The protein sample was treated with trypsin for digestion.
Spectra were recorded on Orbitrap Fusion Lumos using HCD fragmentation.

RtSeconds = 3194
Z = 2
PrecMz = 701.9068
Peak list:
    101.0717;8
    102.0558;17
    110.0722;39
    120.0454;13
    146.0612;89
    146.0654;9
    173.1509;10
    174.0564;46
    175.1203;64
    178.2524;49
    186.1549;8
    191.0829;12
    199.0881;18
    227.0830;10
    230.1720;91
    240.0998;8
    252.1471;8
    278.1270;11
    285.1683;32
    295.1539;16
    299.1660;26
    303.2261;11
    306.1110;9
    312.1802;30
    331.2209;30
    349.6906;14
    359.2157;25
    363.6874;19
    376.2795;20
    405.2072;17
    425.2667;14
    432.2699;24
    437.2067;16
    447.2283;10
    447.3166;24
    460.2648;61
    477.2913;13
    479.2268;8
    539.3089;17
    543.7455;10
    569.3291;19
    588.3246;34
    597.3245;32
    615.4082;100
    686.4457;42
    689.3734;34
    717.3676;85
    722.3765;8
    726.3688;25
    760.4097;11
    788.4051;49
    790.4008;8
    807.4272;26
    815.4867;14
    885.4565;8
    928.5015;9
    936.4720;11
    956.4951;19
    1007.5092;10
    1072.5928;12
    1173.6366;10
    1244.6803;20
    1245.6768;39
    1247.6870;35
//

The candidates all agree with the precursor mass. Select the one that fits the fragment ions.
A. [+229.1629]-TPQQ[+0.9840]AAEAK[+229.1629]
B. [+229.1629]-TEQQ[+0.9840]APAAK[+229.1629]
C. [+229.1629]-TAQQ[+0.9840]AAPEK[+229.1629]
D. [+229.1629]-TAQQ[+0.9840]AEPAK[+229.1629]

Candidate B. The b and y ions that match come to 5 for A, 13 for B, 3 for C and 5 for D.

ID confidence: 99%
Annotation: 101.0717 -> imm Q, 102.0558 -> imm E, 230.1720 -> cleaved tag, 303.2261 -> a(1), 331.2209 -> b(1), 376.2795 -> y(1), 432.2699 -> a(2), 447.3166 -> y(2), 460.2648 -> b(2), 588.3246 -> b(3), 615.4082 -> y(4), 686.4457 -> y(5), 689.3734 -> a(4), 717.3676 -> b(4), 760.4097 -> a(5), 788.4051 -> b(5), 815.4867 -> y(6), 885.4565 -> b(6), 928.5015 -> a(7), 956.4951 -> b(7), 1072.5928 -> y(8)